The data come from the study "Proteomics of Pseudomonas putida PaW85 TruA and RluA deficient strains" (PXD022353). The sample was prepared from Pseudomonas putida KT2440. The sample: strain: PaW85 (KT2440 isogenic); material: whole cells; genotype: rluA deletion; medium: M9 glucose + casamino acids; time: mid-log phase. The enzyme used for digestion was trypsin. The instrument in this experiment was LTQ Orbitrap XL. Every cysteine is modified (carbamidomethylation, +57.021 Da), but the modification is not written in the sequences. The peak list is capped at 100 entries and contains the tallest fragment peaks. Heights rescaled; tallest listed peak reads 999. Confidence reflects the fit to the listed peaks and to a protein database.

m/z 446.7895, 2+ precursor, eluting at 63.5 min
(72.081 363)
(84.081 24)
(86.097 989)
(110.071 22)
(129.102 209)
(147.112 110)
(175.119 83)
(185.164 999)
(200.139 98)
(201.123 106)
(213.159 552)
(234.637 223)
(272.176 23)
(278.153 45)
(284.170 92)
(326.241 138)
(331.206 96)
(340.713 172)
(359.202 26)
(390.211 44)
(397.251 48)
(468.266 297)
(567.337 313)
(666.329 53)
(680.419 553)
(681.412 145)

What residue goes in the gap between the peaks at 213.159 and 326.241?
They sit 113.082 apart, and that matches leucine or isoleucine (L/I) (residue mass 113.084).

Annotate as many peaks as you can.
[(72.081, "imm. V"), (86.097, "imm. L/I"), (110.071, "imm. H"), (175.119, "y1"), (185.164, "a2"), (213.159, "b2"), (234.637, "y4++"), (284.170, "y5++"), (326.241, "b3"), (331.206, "y3"), (340.713, "y6++"), (397.251, "y7++"), (468.266, "y4"), (567.337, "y5"), (680.419, "y6")]

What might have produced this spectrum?
VILVHGVR (confident, 99%)

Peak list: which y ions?
y1, y3, y4, y5, y6 and y7.